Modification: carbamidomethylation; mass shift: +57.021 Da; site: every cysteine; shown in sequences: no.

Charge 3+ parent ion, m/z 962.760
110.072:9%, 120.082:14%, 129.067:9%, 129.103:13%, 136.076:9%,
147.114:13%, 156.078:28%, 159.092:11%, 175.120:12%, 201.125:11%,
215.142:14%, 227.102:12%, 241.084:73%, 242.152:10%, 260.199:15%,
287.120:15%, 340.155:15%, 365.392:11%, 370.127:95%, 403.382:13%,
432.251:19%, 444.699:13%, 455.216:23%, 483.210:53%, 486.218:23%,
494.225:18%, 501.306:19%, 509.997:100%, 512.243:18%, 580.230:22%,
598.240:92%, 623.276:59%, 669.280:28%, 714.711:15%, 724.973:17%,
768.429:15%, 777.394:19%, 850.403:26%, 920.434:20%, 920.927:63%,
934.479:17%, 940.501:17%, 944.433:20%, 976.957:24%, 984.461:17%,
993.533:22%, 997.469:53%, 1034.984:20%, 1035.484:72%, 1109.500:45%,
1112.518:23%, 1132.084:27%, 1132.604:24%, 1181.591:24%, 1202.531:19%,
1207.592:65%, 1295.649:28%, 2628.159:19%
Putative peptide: Q[Deamidated]EELDAMTQALQEQDSAFGAVHAQMH
Confidence: 85%
Competing matches: nothing close
Calculated monoisotopic mass: 2885.2596 Da
Species: Homo sapiens
Matched peaks:
b3-18 370.127
b5-18 598.240
b2-18 241.084
y5 623.276
y9 997.469
b4-18 483.210
y1 156.078
b6-18 669.280
y8 850.403
y4 486.218
y19^2 1034.984
y17^2 920.434
y24 2628.159
y18^2 984.461
y2 287.120
imm F 120.082
int. LQ 242.152
imm H 110.072
int. GA 129.067

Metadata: Sample origin: Homo sapiens. Precursor fragmentation: HCD.